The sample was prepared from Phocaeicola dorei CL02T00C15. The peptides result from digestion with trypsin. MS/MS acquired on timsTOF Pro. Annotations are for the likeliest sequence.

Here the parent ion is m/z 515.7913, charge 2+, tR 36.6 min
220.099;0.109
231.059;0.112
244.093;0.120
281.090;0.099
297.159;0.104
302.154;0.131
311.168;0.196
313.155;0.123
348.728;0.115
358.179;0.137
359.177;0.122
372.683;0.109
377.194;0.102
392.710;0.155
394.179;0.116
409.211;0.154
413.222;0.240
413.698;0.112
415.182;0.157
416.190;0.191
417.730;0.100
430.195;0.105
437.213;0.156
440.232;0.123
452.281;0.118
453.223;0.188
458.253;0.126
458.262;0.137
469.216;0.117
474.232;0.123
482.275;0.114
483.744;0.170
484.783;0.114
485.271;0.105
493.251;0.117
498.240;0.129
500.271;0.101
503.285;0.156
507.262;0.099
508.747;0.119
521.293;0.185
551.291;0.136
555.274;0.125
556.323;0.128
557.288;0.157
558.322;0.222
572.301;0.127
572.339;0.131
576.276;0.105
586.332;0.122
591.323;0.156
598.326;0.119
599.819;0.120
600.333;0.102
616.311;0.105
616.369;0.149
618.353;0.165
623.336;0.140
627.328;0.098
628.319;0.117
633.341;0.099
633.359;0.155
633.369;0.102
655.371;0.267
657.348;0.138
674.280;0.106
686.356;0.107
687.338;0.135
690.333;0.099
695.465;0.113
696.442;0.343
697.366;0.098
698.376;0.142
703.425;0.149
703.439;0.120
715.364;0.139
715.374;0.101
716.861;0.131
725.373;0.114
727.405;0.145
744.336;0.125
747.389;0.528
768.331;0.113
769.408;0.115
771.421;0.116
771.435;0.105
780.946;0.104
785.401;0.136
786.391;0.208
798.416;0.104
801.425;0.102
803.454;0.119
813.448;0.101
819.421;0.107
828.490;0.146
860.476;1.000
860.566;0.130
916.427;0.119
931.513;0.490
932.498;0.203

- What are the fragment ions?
  747.389  y7
860.476  y8
931.513  y9
627.328  b6
698.376  b7

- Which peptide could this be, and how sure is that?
  VALDDIAVSK
Estimated probability: 98%
Competing matches: nothing close